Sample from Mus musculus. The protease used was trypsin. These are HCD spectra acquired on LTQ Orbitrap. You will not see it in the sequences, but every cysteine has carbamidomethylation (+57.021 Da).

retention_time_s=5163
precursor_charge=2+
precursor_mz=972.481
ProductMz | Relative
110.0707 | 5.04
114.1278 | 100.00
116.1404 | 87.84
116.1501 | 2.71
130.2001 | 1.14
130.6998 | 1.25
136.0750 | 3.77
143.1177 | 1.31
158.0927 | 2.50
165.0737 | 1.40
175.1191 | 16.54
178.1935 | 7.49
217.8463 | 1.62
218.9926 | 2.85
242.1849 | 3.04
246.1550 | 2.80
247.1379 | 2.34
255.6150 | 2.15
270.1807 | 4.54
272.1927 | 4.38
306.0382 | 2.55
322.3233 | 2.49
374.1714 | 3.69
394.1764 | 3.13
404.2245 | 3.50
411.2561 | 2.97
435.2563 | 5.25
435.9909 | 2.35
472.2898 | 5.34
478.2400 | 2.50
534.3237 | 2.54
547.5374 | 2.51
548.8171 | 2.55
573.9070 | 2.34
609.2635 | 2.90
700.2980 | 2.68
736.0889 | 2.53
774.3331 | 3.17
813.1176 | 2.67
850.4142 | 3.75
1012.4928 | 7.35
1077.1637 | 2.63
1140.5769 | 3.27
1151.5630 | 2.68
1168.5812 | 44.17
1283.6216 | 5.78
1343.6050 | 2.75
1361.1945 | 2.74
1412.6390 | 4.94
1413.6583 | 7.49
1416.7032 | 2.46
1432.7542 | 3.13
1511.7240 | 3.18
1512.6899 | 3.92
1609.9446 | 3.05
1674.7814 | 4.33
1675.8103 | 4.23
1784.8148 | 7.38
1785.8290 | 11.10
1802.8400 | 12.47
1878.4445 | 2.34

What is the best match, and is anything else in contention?
(me2)-LQYVEDGVYSMQVASAR
Estimated probability: 90%

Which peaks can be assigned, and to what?
175.1191 -> y1 +R, 246.1550 -> y2 +A, 404.2245 -> y4 +AS, 1012.4928 -> y9, 1168.5812 -> y11 +GV, 1283.6216 -> y12 +D, 1412.6390 -> y13 +E, 1511.7240 -> y14 +V, 1674.7814 -> y15 +Y, 1802.8400 -> y16 +Q, 270.1807 -> b2 +(me2)-LQ, 158.0927 -> y1-NH3, 1151.5630 -> y11-NH3, 1784.8148 -> y16-H2O, 1785.8290 -> y16-NH3, 114.1278 -> a1, 242.1849 -> a2, 136.0750 -> imm(Y)

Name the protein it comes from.
Cytoskeleton-associated protein 4 (Ckap4, Q8BMK4), residues 393 to 409.

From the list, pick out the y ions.
y1, y2, y4, y9, y11, y12, y13, y14, y15 and y16.

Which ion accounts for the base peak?
For m/z 114.1278, the assignment is a1: the first residue (L), charge 1+, minus CO.

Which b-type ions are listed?
b2.